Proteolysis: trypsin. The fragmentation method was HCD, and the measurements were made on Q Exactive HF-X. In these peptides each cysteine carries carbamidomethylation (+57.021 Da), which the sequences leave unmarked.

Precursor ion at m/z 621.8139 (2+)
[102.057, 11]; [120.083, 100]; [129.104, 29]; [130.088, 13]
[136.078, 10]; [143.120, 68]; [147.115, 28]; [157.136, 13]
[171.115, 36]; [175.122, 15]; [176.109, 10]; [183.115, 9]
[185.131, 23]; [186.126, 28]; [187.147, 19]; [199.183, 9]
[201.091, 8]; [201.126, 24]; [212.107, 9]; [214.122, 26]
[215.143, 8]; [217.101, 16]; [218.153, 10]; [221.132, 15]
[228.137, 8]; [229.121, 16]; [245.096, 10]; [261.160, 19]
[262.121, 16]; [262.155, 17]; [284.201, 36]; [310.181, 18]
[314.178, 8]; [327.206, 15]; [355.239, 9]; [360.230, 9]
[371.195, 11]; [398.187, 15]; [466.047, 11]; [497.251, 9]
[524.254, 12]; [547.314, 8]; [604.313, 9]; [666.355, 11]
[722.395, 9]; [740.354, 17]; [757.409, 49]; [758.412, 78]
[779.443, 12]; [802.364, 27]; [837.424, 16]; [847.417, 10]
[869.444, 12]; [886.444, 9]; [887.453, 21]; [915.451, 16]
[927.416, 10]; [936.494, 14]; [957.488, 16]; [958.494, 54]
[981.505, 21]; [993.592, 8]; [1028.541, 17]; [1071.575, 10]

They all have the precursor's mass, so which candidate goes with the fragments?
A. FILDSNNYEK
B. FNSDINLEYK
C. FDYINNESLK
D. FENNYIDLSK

The answer is B.

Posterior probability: 0.99
Explained peaks:
147.115	y1
310.181	y2
666.355	y5
779.443	y6
981.505	y8
262.121	b2
129.104	y1-H2O
130.088	y1-NH3
245.096	b2-NH3
102.057	immonium E
120.083	immonium F
136.078	immonium Y